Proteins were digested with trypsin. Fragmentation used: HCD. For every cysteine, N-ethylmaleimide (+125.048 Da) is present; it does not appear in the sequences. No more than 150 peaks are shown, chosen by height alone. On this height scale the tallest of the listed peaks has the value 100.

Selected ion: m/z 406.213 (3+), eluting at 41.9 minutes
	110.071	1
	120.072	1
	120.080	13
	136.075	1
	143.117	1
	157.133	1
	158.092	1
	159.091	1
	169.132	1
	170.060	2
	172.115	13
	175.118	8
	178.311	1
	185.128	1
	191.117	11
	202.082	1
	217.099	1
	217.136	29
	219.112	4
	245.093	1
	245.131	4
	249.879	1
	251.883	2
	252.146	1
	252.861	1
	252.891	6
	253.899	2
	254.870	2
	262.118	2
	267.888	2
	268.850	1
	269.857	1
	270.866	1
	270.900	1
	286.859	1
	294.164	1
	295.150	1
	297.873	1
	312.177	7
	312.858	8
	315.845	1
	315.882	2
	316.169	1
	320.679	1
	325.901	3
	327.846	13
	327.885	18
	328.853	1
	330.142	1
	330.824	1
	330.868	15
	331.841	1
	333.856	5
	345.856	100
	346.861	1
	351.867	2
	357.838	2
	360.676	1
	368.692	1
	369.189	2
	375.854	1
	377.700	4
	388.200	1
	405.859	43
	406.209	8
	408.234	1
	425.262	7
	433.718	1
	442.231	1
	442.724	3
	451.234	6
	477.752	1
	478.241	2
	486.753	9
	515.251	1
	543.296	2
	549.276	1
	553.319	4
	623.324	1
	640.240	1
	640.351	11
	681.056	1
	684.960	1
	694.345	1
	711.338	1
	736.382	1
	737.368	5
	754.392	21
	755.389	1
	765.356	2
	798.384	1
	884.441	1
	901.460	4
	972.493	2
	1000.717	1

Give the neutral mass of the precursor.
1215.617 Da, found by subtracting 1.00728 from the m/z and multiplying the difference by 3.

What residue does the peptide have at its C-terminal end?
Arginine (R).

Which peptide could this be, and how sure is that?
MIAFNSQIHR
Estimated probability: 99%

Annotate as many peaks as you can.
217.14 a2, 754.39 y6, 120.08 imm. F, 640.35 y5, 486.75 y8++, 175.12 y1, 312.18 y2, 425.26 y3, 451.23 y7++, 737.37 y6-NH3, 901.46 y7, 377.70 y6++, 245.13 b2, 553.32 y4, 442.72 y7-NH3++, 369.19 y6-NH3++, 478.24 y8-NH3++, 972.49 y8, 543.30 y9++, 110.07 imm. H, 320.68 y5++, 477.75 y8-H2O++, 368.69 y6-H2O++, 884.44 y7-NH3, 736.38 y6-H2O, 295.15 y2-NH3, 408.23 y3-NH3, 442.23 y7-H2O++, 623.32 y5-NH3, 316.17 b3, 330.14 internal-NSQ, 755.39 y6 isotope, 158.09 y1-NH3

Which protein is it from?
Midasin (RHTO0S_05e02542g, A0A061AT78, Rhodotorula toruloides), residues 2202 to 2211 (not unique: other genes encoding it, 1).